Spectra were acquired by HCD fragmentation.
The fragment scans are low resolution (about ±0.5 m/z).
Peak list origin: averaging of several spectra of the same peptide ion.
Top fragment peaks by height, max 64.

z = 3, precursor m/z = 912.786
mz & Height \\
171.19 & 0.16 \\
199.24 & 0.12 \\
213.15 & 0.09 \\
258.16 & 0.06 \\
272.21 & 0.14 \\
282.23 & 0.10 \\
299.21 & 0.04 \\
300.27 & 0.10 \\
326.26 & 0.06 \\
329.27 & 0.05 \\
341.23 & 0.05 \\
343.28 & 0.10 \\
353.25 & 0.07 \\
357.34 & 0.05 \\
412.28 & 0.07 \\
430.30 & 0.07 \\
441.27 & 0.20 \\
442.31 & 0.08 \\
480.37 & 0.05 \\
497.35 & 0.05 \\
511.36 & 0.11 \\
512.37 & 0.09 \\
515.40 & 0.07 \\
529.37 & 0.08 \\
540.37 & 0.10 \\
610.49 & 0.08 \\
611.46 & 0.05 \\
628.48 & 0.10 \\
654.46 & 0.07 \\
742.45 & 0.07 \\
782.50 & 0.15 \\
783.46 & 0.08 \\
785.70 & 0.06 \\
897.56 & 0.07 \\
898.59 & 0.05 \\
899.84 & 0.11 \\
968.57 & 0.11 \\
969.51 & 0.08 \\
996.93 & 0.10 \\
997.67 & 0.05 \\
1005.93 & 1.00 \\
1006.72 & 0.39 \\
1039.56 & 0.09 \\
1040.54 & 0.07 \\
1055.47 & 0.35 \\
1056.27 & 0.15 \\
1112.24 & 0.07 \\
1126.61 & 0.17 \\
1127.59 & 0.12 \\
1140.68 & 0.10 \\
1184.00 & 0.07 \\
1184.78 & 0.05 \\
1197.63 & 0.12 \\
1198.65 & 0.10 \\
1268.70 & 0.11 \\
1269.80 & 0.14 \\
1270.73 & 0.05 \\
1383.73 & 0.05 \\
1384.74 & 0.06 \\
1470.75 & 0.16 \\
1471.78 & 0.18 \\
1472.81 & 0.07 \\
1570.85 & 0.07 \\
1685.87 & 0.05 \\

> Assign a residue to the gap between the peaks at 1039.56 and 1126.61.
Measured gap 87.05 versus residue mass 87.03: a match to serine (S).

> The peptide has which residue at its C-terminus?
Arginine, written R.

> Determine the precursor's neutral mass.
The value is 2735.336 Da, the product of (m/z − 1.00728) and 3.

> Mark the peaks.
[(272.21, "y2"), (343.28, "y3"), (480.37, "y4"), (654.46, "y6"), (782.50, "y7"), (897.56, "y8"), (968.57, "y9"), (1039.56, "y10"), (1126.61, "y11"), (1197.63, "y12"), (1268.70, "y13"), (1383.73, "y14"), (1470.75, "y15"), (785.70, "y16++"), (899.84, "y18++"), (1005.93, "y20++"), (1055.47, "y21++"), (1269.80, "y26++"), (199.24, "b2"), (300.27, "b3"), (515.40, "b6"), (628.48, "b7"), (326.26, "y3-NH3"), (282.23, "b3-H2O"), (353.25, "b4-H2O"), (441.27, "b5-NH3"), (497.35, "b6-H2O"), (610.49, "b7-H2O"), (171.19, "a2"), (430.30, "a5"), (442.31, "b5-NH3 isotope"), (783.46, "y7 isotope"), (969.51, "y9 isotope"), (1040.54, "y10 isotope"), (1127.59, "y11 isotope"), (1198.65, "y12 isotope"), (1471.78, "y15 isotope")]

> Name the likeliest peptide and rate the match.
{"VVTASGIVPDLDVSDAASAADQSSHAPR": "high"}

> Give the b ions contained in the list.
b2, b3, b6 and b7.

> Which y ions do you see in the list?
y2, y3, y4, y6, y7, y8, y9, y10, y11, y12, y13, y14, y15, y16, y18, y20, y21 and y26.

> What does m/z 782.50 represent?
The signal at m/z 782.50 corresponds to y7, namely the last 7 residues (QSSHAPR), charge 1+.